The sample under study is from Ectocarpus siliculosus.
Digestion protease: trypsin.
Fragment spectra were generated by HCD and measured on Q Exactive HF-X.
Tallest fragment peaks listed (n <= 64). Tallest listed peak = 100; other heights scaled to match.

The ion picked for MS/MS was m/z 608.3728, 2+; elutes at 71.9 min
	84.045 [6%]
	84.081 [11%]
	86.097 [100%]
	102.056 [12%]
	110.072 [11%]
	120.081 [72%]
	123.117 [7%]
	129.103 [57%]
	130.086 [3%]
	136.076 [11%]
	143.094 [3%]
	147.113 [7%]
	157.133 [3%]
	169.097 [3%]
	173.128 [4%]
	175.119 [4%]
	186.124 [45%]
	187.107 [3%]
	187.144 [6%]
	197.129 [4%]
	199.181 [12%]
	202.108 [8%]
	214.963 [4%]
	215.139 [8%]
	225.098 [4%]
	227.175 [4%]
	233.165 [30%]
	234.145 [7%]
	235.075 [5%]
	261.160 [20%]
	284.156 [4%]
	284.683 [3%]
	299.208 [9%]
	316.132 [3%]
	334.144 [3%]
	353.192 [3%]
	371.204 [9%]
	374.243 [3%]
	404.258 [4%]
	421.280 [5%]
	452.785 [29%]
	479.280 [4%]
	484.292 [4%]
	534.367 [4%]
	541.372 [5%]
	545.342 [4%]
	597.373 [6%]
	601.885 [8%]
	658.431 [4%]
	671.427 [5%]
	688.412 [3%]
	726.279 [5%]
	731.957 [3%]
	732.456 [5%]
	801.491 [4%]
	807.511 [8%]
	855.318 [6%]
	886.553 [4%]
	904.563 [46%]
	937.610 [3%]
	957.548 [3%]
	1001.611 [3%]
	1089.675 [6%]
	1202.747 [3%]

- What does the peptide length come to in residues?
  The peptide is 11 residues long.

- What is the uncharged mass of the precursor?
  1214.731 Da, the result of (m/z minus 1.00728) times 2.

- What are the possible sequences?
  LTSLLM[+15.9949]PALLK (very strong, 99%)

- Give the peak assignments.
  147.113 [y1] | 541.372 [y5] | 688.412 [y6] | 801.491 [y7] | 1001.611 [y9] | 215.139 [b2] | 129.103 [y1-18] | 130.086 [y1-17] | 937.610 [y9-64] | 197.129 [b2-18] | 187.144 [a2] | 316.132 [M[+15.9949]PA internal] | 84.081 [imm. K-17] | 86.097 [imm. L/I]
Probable second peptide in the scan: VSM[+15.9949]YNDEIFIIGKPPILLHSK, 4+, precursor 608.33. Ions: 187.107 [b2] | 234.145 [y2] | 334.144 [b3] | 371.204 [y3] | 484.292 [y4] | 597.373 [y5] | 726.279 [b6] | 807.511 [y7] | 855.318 [b7] | 904.563 [y8] | 1089.675 [y10]